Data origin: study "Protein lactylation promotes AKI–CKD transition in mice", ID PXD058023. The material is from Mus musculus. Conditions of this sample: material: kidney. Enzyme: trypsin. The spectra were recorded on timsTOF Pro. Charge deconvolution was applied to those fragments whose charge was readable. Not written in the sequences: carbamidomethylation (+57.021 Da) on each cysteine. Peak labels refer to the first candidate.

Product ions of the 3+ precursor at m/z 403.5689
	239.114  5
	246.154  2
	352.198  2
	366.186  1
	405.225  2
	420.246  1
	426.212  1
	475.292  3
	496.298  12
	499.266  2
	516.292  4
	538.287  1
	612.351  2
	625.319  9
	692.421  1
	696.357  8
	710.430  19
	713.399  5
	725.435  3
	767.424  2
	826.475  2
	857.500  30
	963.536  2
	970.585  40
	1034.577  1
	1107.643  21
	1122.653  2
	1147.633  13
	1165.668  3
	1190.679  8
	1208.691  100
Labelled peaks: 246.15 is y2, 496.30 is y4, 710.43 is y5, 857.50 is y6, 970.59 is y7, 1107.64 is y8, 239.11 is b2, 352.20 is b3, 499.27 is b4, 713.40 is b5, 826.48 is b6, 963.54 is b7, 1034.58 is b8, 366.19 is y3-17, 405.23 is b6-17^2, 1208.69 is parent, 475.29 is internal IFK[hydroxyisobutyryl], 612.35 is internal HIFK[hydroxyisobutyryl]
Assignment: THIFK[hydroxyisobutyryl]IHAR
Reliability: good
Modifications: hydroxyisobutyrylation on K5; Calculated mass: 1207.6826 Da; Precursor mass error: +1.9 ppm; Bond coverage: 8 of 8; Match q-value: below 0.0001; Protein's organism: Mus musculus; Measured neutral mass: 1207.685 Da